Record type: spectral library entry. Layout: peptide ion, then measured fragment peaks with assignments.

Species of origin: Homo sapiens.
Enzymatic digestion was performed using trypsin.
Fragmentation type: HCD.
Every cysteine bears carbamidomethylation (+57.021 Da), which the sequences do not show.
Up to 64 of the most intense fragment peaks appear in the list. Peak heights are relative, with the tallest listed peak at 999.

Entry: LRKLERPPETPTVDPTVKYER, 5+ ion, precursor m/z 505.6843
101.071 ... 130
120.081 ... 89
129.102 ... 221
133.127 ... 175
155.117 ... 79
159.092 ... 73
171.113 ... 208 (int. TP-28)
173.129 ... 154 (int. TV-28)
175.119 ... 83 (y1)
181.097 ... 99 (int. TP-18)
183.113 ... 160 (int. TV-18)
199.108 ... 185 (int. TP)
200.139 ... 354
201.123 ... 133 (int. TV)
321.547 ... 103
364.561 ... 107
373.892 ... 198 (b9^3)
398.243 ... 77
407.576 ... 173 (b10^3)
412.753 ... 74
413.201 ... 183 (int. PTVD)
435.566 ... 205 (y11^3)
435.900 ... 209 (y11^3 13C)
437.740 ... 104 (y7-18^2)
446.747 ... 999 (y7^2)
467.225 ... 229 (y3)
480.248 ... 92
480.496 ... 76
491.628 ... 77
493.273 ... 86
497.999 ... 82
502.080 ... 85 (p-18^5)
502.280 ... 241 (p-17^5)
502.483 ... 161 (p-17^5 13C)
502.682 ... 86 (p-17^5 13C2)
539.307 ... 133
540.293 ... 199
546.331 ... 293
553.794 ... 125 (y9^2)
560.335 ... 713 (b9^2)
588.844 ... 315
595.320 ... 308 (y4)
596.862 ... 216
598.969 ... 241
601.853 ... 208 (b10-18^2)
602.352 ... 224 (b10-17^2)
604.320 ... 197 (y10^2)
609.315 ... 84
610.858 ... 619 (b10^2)
623.333 ... 76
644.847 ... 98
652.845 ... 251 (y11^2)
653.356 ... 378
654.369 ... 102
687.891 ... 96
694.384 ... 182 (y5)
700.902 ... 183 (b12-18^2)
709.911 ... 202 (b12^2)
732.389 ... 296
795.439 ... 146 (y6)
816.952 ... 82 (b14^2)
843.422 ... 92
892.492 ... 293 (y7)
1007.509 ... 97 (y8)
Match confidence: 99%

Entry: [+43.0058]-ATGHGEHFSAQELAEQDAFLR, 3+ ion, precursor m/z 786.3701
110.070 ... 137 (imm H)
120.080 ... 251 (imm F)
147.113 ... 72
175.119 ... 225 (y1)
200.103 ... 61 (int. AQ)
215.139 ... 68
246.182 ... 89
258.109 ... 138 (int. QE)
288.204 ... 120 (y2)
324.131 ... 74 (int. HGE)
329.146 ... 67 (int. AQE)
353.157 ... 132 (int. TGHG)
358.145 ... 61
367.155 ... 248 (b7^2)
382.185 ... 68 (a4)
410.179 ... 77 (b4)
411.169 ... 108
429.180 ... 245
435.272 ... 126 (y3)
440.689 ... 97 (b8^2)
453.697 ... 80
462.702 ... 90
475.199 ... 216 (b9-18^2)
484.204 ... 259 (b9^2)
506.309 ... 577 (y4)
506.735 ... 68
510.718 ... 232 (b10-18^2)
519.724 ... 177 (b10^2)
528.237 ... 212
542.264 ... 136
562.249 ... 136
569.756 ... 98
570.257 ... 121
575.244 ... 66 (b11-17^2)
583.753 ... 371 (b11^2)
591.254 ... 96
596.243 ... 132 (b6)
618.259 ... 73
621.336 ... 315 (y5)
626.771 ... 201
634.275 ... 75
639.268 ... 72 (b12-18^2)
639.762 ... 133 (b12-17^2)
648.274 ... 490 (b12^2)
690.296 ... 100
704.815 ... 71 (b13^2)
705.312 ... 98 (a7)
732.368 ... 100 (y6-17)
733.302 ... 260 (b7)
749.395 ... 443 (y6)
860.429 ... 83 (y7-18)
878.438 ... 545 (y7)
880.372 ... 104 (b8)
949.475 ... 999 (y8)
967.401 ... 72 (b9)
1020.428 ... 67 (b10-18)
1038.439 ... 112 (b10)
1062.559 ... 509 (y9)
1166.500 ... 62 (b11)
1173.593 ... 86 (y10-18)
1191.600 ... 326 (y10)
1302.639 ... 85 (y11-17)
1319.661 ... 127 (y11)
1390.701 ... 85 (y12)
Match confidence: 99%

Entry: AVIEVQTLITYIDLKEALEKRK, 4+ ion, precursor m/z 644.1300
110.072 ... 52
120.082 ... 298
129.103 ... 256 (y1-18)
136.077 ... 277 (imm Y)
143.119 ... 693 (a2)
147.114 ... 105 (y1)
171.114 ... 380 (b2)
175.120 ... 76
183.114 ... 69
185.166 ... 62
187.146 ... 69 (int. TL-28)
197.130 ... 45 (int. TL-18)
201.125 ... 120 (int. EV-28)
211.109 ... 66 (int. EV-18)
215.141 ... 496 (int. TL)
217.136 ... 51
228.136 ... 220 (int. VQ)
229.119 ... 72 (int. EV)
231.099 ... 77
242.151 ... 97
243.135 ... 510 (int. IE)
261.160 ... 44
299.173 ... 85
339.170 ... 49
342.202 ... 50
370.999 ... 65
372.737 ... 66 (y6^2)
375.204 ... 51
385.246 ... 51 (a4)
413.245 ... 69 (b4)
440.260 ... 59
551.299 ... 71
557.857 ... 74 (y9^2)
615.369 ... 227 (y10^2)
628.370 ... 69
665.821 ... 101
666.832 ... 79
667.064 ... 67
671.905 ... 99 (y11^2)
672.412 ... 248
682.075 ... 107
682.401 ... 239
702.399 ... 102
722.861 ... 92
723.387 ... 86
753.443 ... 289 (y12^2)
768.430 ... 107
796.456 ... 110
803.967 ... 999 (y13^2)
815.482 ... 321
860.514 ... 844 (y14^2)
873.525 ... 96 (y7)
917.056 ... 240 (y15^2)
967.581 ... 636 (b9)
1023.100 ... 77 (y17-17^2)
1023.592 ... 231
1031.607 ... 316 (y17^2)
1070.357 ... 84
1081.136 ... 117 (y18^2)
1081.648 ... 212
2073.414 ... 81
Match confidence: 99%